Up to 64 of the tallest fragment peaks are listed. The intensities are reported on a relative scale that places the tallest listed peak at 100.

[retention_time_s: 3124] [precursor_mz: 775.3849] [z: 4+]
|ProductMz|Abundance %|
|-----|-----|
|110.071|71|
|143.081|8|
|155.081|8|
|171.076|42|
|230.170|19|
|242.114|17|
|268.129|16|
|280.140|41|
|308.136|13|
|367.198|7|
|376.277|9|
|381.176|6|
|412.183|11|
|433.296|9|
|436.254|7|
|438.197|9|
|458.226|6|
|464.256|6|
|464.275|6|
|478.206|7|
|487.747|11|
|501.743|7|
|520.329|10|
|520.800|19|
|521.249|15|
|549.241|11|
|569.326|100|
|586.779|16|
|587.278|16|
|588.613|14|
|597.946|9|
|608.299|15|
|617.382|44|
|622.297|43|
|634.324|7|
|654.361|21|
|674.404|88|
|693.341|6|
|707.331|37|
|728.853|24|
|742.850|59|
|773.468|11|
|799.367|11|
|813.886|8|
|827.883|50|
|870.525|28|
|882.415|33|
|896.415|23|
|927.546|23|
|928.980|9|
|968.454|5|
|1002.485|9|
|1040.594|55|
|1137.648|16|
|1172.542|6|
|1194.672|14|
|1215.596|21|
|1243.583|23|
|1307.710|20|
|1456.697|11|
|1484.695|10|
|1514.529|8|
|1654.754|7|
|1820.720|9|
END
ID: (tmt)-GDRGENGSP(ox)GAP(ox)GAP(ox)GHP(ox)GPP(ox)GPVGPSGK(tmt) - 75% / something else - 25%
Observed mass: 3097.510 Da
What each peak is: 110.071 -> immonium H, 143.081 -> P(ox)G-CO internal, 155.081 -> GP internal, 171.076 -> P(ox)G internal, 230.170 -> tag ion, 242.114 -> P(ox)GA internal, 268.129 -> P(ox)GP internal, 308.136 -> P(ox)GH internal, 367.198 -> P(ox)GPV internal, 376.277 -> y1, 381.176 -> P(ox)GPP(ox) internal, 412.183 -> P(ox)GAP(ox)G internal, 433.296 -> y2, 438.197 -> P(ox)GPP(ox)G internal, 458.226 -> b7(2+), 464.256 -> PP(ox)GPV internal, 464.275 -> y8(2+), 478.206 -> P(ox)GHP(ox)G internal, 501.743 -> b8(2+), 520.329 -> y3, 520.800 -> y9(2+), 549.241 -> P(ox)GAP(ox)GH internal, 569.326 -> y10(2+), 586.779 -> b10(2+), 587.278 -> b10(2+) 13C, 597.946 -> b17(3+), 617.382 -> y4, 622.297 -> b11(2+), 654.361 -> y12(2+), 674.404 -> y5, 707.331 -> b13(2+), 742.850 -> b14(2+), 773.468 -> y6, 799.367 -> b15(2+), 827.883 -> b16(2+), 870.525 -> y7, 896.415 -> b17(2+), 927.546 -> y8, 1002.485 -> b8, 1040.594 -> y9, 1137.648 -> y10, 1172.542 -> b10, 1194.672 -> y11, 1215.596 -> a11, 1243.583 -> b11, 1307.710 -> y12, 1456.697 -> a14, 1484.695 -> b14, 1654.754 -> b16

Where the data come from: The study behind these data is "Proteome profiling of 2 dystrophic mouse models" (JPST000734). The sample comes from Mus musculus. Conditions of this sample: strain: C57BL/6 background; material: tibialis anterior muscle; health: mixed: healthy and Duchenne muscular dystrophy models; time: 16 weeks of age; multiplexed genotypes: wild type, mdx, mdx52 (3 mice each). Digestion: trypsin. Fragment spectra were generated by HCD and measured on Q Exactive.